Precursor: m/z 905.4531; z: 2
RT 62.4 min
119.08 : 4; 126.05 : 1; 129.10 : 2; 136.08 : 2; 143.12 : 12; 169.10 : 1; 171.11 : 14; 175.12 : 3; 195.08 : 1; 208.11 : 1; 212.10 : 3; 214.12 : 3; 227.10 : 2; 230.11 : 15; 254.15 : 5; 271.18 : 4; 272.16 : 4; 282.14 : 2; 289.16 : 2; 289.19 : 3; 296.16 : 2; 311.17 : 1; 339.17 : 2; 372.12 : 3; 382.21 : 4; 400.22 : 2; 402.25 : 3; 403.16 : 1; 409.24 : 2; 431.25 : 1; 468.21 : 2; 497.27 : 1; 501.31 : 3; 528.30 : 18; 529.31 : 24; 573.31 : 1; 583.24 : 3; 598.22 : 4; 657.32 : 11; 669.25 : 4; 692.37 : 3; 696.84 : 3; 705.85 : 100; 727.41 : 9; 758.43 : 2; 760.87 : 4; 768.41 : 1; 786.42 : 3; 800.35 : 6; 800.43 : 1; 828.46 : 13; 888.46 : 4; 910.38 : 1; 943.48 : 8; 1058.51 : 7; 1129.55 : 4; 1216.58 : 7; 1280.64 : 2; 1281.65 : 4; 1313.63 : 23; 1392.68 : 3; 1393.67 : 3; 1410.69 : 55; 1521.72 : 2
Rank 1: AVTQPPSADDTPEVLNR 0.99
Monoisotopic mass: 1808.8905 Da
Precursor error: +0.7 ppm
Share of listed intensity explained: 74%
Bonds covered: 14 of 16
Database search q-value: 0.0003
Species: Bos taurus
Observed mass: 1808.892 Da
Ion assignments: y13++ = 705.85; y13+ = 1410.69; y12+ = 1313.63; TQ internal = 230.11; b2+ = 171.11; y7+ = 828.46; a2+ = 143.12; y12++ = 657.32; y6+ = 727.41; y8+ = 943.48; y9+ = 1058.51; y11+ = 1216.58; b3-H2O+ = 254.15; y10+ = 1129.55; y14-H2O++ = 760.87; b4-H2O+ = 382.21; b3+ = 272.16; PPSADD internal = 583.24; y3+ = 402.25; y1+ = 175.12; y13-H2O++ = 696.84; y13-NH3+ = 1393.67; TQ-H2O internal = 212.10; y4+ = 501.31; y13-H2O+ = 1392.68; PPSAD internal = 468.21; y2+ = 289.16; PPS internal = 282.14; b4+ = 400.22; PE internal = 227.10; b5+ = 497.27

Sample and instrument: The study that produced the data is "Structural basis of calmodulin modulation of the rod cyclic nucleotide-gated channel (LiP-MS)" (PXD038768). The sample was prepared from Bos taurus. Rod outer segments in LiP buffer, calmodulin titration, 5 min proteinase K or water, boiled, deoxycholate, TCEP/iodoacetamide, trypsin/Lys-C, C18 cleanup; Easy-nLC 1200 C18 120 min gradient, Orbitrap Exploris 480, 41-window DIA; pooled DDA for library. Experimental condition: material: rod outer segment membranes. Digestion protease: trypsin. MS/MS on Orbitrap Exploris 480, fragmentation by HCD.